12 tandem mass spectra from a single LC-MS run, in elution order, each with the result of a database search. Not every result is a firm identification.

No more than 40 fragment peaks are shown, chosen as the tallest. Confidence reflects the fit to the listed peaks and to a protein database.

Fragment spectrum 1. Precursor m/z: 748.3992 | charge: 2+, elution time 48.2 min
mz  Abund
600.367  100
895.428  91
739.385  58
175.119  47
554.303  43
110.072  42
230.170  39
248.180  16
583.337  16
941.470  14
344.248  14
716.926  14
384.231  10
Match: unknown
Observed mass: 1494.784 Da

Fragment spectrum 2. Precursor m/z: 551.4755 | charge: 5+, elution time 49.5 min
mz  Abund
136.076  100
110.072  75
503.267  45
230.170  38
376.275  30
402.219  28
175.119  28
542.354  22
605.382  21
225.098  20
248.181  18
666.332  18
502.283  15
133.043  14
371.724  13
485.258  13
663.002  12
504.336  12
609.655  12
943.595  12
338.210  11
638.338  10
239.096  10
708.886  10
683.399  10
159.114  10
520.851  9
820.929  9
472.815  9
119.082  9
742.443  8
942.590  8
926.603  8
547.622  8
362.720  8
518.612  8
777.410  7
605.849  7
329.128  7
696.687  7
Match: (+229.16)-GN(+0.98)TYTC(+57.02)SVSHEALHSHHTQK(+229.16) (fairly high, 95%)
Formula: C111[13C]8H183N33[15N]2O38S | Observed mass: 2752.341 Da | Order not shown by the fragments: G1-N2, S7-V8, E11-H16
Annotated peaks:
110.072,immonium H
133.043,immonium C(cam)
136.076,immonium Y
225.098,int SH
230.170,cleaved tag
362.720,y4-H2O++
371.724,y4++
376.275,y1+
402.219,b2+
485.258,b3-H2O+
503.267,b3+
504.336,y2+
518.612,y11+++
547.622,y12+++
605.382,y3+
609.655,y14+++
638.338,a4+
663.002,y15+++
666.332,b4+
696.687,y16+++
708.886,y10++
742.443,y4+
777.410,y11++
820.929,y12++

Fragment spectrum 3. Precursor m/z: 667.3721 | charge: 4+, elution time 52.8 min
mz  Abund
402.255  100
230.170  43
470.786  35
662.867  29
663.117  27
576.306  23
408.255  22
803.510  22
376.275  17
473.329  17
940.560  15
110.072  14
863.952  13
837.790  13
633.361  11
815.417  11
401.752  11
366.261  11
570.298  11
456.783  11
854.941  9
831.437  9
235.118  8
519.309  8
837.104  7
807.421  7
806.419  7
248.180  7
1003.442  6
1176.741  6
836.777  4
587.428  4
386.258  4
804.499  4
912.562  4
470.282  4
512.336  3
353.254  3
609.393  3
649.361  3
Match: (+229.16)-K(+229.16)TDHPP(+15.99)GPK(+229.16)PC(+57.02)DC(+57.02)PK(+229.16) (low, 60%) or (+229.16)-K(+229.16)TDHPPGPK(+229.16)P(+15.99)C(+57.02)DC(+57.02)PK(+229.16) (very low, 5%) or none of these (very low, 35%)
The peaks do not settle the modification site.
Observed mass: 2665.459 Da
Annotated peaks under the best match:
110.072,immonium H
230.170,cleaved tag
235.118,int HP
376.275,y1+
402.255,b3++
470.786,b4++
473.329,y2+
512.336,int GPK(+229.16)
519.309,b5++
576.306,y11+++
587.428,b1+
609.393,int GPK(+229.16)P
633.361,y3+
662.867,p-H2O++++
663.117,p-NH3++++
803.510,b3+
806.419,y10-H2O++
815.417,y10++
854.941,y11-H2O++
863.952,y11++
912.562,a4+
940.560,b4+

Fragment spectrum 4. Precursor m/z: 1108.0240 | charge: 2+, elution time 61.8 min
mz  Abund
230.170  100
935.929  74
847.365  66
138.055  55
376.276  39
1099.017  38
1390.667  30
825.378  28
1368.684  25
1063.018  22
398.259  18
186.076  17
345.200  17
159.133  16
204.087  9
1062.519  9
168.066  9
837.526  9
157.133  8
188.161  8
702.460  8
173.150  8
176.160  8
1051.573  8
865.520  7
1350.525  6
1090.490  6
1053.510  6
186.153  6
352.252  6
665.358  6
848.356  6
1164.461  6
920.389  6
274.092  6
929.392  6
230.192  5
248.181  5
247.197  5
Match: (+229.16)-DK(+229.16)YGEMADC(+57.02)C(+57.02)EK(+229.16) + a sodium ion in place of a proton (+21.982 Da) (site open) (fairly high, 90%)
Taxon: Felis catus | Observed mass: 2214.033 Da
Annotated peaks:
230.170,cleaved tag
345.200,b1+
376.276,y1+
665.358,y3+
702.460,b2+
825.378,y4+
837.526,a3+
847.365,b10-NH3++
865.520,b3+
920.389,b11++
935.929,y11++
1051.573,b5+
1099.017,p-H2O++
1164.461,y7+
1350.525,y9+
1390.667,b8+

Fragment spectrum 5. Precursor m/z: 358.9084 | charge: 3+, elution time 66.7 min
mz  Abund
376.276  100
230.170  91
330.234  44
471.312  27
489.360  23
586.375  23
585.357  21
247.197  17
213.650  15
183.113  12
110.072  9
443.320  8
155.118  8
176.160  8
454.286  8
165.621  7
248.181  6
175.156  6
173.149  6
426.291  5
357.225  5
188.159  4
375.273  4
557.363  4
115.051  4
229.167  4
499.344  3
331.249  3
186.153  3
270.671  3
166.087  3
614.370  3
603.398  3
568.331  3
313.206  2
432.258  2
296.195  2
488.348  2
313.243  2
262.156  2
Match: (+229.16)-GLAGGLK(+229.16) isolated at M+1 (fairly high, 85%) or none of these (very low, 15%)
Formula: C43[13C]8H90N10[15N]2O12 | Taxon: Felis catus | Observed mass: 1073.703 Da (M+1 peak) | Order not shown by the fragments: G1-A3
Annotated peaks:
115.051,int GG
230.170,cleaved tag
376.276,y1+
443.320,a3+
471.312,b3+
489.360,y2+
557.363,a5+
585.357,b5+
586.375,y4-NH3+
603.398,y4+

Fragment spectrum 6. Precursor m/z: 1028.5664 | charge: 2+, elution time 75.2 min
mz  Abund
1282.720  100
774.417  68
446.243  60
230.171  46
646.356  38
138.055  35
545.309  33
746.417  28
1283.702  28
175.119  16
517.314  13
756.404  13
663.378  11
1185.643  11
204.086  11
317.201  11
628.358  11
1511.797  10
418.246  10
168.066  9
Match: (+229.16)-SEVTQPPSVSVALGQTAR (fairly high, 90%)
Formula: C85[13C]4H151N24[15N]O30 | Observed mass: 2055.118 Da | Order not shown by the fragments: P7-A17
Annotated peaks:
175.119,y1+
230.171,cleaved tag
317.201,b1+
418.246,a2+
446.243,b2+
517.314,a3+
545.309,b3+
628.358,b4-H2O+
646.356,b4+
746.417,a5+
756.404,y15++
774.417,b5+
1185.643,y12+
1282.720,y13+
1511.797,y15+

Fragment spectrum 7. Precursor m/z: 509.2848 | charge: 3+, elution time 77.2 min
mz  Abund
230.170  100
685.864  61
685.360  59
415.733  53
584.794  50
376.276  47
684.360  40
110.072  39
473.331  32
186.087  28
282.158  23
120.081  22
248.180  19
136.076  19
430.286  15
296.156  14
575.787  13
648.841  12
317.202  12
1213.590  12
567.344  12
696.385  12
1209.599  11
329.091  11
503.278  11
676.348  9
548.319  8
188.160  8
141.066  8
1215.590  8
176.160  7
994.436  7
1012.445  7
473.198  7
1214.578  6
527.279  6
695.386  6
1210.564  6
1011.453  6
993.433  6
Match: no confident match
Observed mass: 1524.833 Da

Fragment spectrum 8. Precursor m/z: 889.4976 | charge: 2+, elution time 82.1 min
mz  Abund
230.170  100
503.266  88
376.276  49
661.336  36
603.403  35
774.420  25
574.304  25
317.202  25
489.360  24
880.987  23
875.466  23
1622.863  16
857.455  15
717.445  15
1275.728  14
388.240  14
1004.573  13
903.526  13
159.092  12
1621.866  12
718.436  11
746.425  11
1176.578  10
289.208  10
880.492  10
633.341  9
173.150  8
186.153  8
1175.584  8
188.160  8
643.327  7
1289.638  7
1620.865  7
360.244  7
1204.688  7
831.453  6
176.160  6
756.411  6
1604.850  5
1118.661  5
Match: (+229.16)-SADASLTWNNLK(+229.16) (medium, 75%) or none of these (very low, 25%)
Observed mass: 1776.981 Da
Annotated peaks:
159.092,immonium W
230.170,cleaved tag
289.208,a1+
317.202,b1+
360.244,a2+
376.276,y1+
388.240,b2+
489.360,y2+
503.266,b3+
574.304,b4+
603.403,y3+
633.341,a5+
643.327,b5-H2O+
661.336,b5+
717.445,y4+
746.425,a6+
756.411,b6-H2O+
774.420,b6+
857.455,b7-H2O+
875.466,b7+
880.492,p-H2O++
880.987,p-NH3++
903.526,y5+
1004.573,y6+
1175.584,b9+
1176.578,b9+ isotope
1204.688,y8+
1275.728,y9+
1289.638,b10+

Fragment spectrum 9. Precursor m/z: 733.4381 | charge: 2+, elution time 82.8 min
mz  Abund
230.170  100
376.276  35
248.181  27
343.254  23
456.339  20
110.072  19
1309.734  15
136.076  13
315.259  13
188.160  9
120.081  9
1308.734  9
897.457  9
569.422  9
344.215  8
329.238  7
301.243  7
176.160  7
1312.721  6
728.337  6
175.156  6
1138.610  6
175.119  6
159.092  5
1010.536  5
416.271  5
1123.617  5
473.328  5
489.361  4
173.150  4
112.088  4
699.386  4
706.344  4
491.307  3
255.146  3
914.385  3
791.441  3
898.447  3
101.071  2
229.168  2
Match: (+229.16)-LLIYENN(+0.98)K(+229.16) (high, 99%)
Formula: C62[13C]8H114N12[15N]2O19 | Observed mass: 1464.862 Da | Order not shown by the fragments: Y4-N6
Annotated peaks:
136.076,immonium Y
230.170,cleaved tag
315.259,a1+
343.254,b1+
376.276,y1+
456.339,b2+
491.307,y2+
569.422,b3+
897.457,y5+
1010.536,y6+
1123.617,y7+

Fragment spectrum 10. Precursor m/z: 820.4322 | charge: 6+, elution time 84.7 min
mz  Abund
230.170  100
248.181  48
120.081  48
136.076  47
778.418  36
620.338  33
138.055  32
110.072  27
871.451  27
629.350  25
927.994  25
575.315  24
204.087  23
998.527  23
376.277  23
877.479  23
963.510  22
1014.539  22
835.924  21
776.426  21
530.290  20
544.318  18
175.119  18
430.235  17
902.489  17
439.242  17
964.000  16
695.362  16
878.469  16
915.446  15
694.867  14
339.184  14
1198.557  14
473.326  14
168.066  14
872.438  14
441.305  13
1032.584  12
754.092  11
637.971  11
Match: (+229.16)-YHFVTPLTSMVVTK(+229.16)PEDNEDQTAIADK(+229.16)PGEGPADTEVAR isolated at M+1 (fairly high, 85%) or none of these (very low, 15%)
Formula: C207[13C]12H346N51[15N]3O71S | Taxon: Felis catus | Observed mass: 4916.550 Da (M+1 peak) | Order not shown by the fragments: Y1-H2, P6-L7, T8-T22, P28-E30, G31-D34, T35-A38
Annotated peaks:
110.072,immonium H
120.081,immonium F
136.076,immonium Y
175.119,y1+
230.170,cleaved tag
339.184,b3++
430.235,b5-H2O++
439.242,b5++
530.290,b2+
544.318,b7++
575.315,y5+
629.350,b9-H2O++
694.867,b10-H2O++
695.362,b10-H2O++ isotope
776.426,b4+
778.418,y13++
835.924,y14++
871.451,y15++
877.479,b5+
915.446,y9+
927.994,y16++
963.510,y17++
1198.557,y12+

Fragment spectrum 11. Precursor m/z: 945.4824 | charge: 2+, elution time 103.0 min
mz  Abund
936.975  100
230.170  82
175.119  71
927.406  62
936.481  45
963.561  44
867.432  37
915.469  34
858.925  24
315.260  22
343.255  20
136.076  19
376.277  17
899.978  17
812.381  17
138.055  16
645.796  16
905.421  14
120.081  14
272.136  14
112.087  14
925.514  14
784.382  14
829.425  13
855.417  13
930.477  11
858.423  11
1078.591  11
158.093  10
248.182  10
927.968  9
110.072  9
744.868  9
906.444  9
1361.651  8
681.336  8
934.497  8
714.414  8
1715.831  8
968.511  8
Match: (+229.16)-LSC(+57.02)AEDYLSVVLNR plus a sodium ion in place of a proton (+21.982 Da), site not determined (low, 40%) or none of these (low, 60%)
Observed mass: 1888.950 Da
Annotated peaks:
112.087,immonium R-NH3
136.076,immonium Y
158.093,y1-NH3+
175.119,y1+
230.170,cleaved tag
272.136,y2-NH3+
315.260,a1+
343.255,b1+
784.382,a5+
812.381,b5+
927.406,b6+
936.481,p-H2O++
936.975,p-NH3++
963.561,y8+
1078.591,y9+

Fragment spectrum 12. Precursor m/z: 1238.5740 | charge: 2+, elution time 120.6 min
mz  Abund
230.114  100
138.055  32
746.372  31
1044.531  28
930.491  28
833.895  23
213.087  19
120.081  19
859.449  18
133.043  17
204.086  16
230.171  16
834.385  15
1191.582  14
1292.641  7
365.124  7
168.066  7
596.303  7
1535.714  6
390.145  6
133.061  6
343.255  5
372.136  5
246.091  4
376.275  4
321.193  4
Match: (+229.16)-LC(+57.02)QDLANFTENM(+15.99)VVFGC(+57.02)PN isolated at M+2 (fairly high, 95%)
Formula: C103[13C]4H165N26[15N]O34S3 | Taxon: Felis catus | Observed mass: 2475.133 Da (M+2 peak) | Order not shown by the fragments: C2-D4, E10-N11, M12-G16
Annotated peaks:
120.081,immonium F
133.043,immonium C(cam)
133.061,y1+
213.087,y2-NH3+
230.114,y2+
230.171,cleaved tag
343.255,b1+
372.136,y3-H2O+
390.145,y3+
746.372,b4+
859.449,b5+
930.491,b6+
1044.531,b7+
1191.582,b8+
1292.641,b9+
1535.714,b11+

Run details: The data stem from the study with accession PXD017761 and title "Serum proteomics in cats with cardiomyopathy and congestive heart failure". Taxonomy: Felis catus. Conditions of this sample: material: serum. The proteins had been digested by trypsin. Instrument of acquisition: Q Exactive.